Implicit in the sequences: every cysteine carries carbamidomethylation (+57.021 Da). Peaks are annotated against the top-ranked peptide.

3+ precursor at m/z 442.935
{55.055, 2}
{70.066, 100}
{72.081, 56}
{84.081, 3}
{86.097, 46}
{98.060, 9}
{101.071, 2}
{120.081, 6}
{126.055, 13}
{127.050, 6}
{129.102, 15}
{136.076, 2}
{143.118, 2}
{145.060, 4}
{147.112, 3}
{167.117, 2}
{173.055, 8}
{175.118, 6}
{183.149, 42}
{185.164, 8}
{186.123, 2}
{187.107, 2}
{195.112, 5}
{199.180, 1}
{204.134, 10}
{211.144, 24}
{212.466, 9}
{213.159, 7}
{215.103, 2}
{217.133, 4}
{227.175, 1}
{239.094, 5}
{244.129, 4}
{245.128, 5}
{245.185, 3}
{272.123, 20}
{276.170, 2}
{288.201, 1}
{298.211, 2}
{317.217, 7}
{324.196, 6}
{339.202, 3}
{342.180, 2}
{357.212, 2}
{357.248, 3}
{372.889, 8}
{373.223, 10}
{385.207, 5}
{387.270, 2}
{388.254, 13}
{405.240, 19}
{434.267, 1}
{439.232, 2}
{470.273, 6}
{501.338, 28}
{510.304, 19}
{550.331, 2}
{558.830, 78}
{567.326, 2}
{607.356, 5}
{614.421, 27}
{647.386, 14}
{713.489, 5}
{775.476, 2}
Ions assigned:
y1 +R: 175.118
y2 +L: 288.201
y3 +V: 387.270
y4 +Y: 550.331
y5 +P: 647.386
y5 2+: 324.196
y6 +K: 775.476
y8 2+ +PF: 510.304
y9 2+ +P: 558.830
y9 3+: 372.889
y10 2+ +P: 607.356
y10 3+: 405.240
b2 +LP: 211.144
a2: 183.149
internal PP-CO: 167.117
internal VL-CO: 185.164
internal PP: 195.112
internal VL: 213.159
internal PF-CO: 217.133
internal PF: 245.128
internal FK: 276.170
internal PPF: 342.180
internal PFK: 373.223
internal PPPF: 439.232
internal PPFK: 470.273
internal PPPFK: 567.326
immonium P: 70.066
immonium V: 72.081
immonium K-NH3: 84.081
immonium L/I: 86.097
immonium F: 120.081
immonium Y: 136.076
Proposed peptides: {"LPPPFKPYVLR": "high"}
Theoretical neutral mass: 1325.7860 Da | Matched intensity: 69% | Bonds covered: 9 of 10 | From protein: Glycogen debranching enzyme (CNAG_04879, J9VS96) | Protein positions: 71-81 | Order not shown by the fragments: P4-F5

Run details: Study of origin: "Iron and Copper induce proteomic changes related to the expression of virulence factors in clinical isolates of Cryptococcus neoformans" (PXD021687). The origin of the sample is Cryptococcus neoformans VNI. The sample: strain: clinical isolate 2807 (VNI); material: cytoplasmic protein extract of yeast cells; medium: minimal medium. The peptides result from digestion with trypsin. For these measurements the instrument was Q Exactive HF.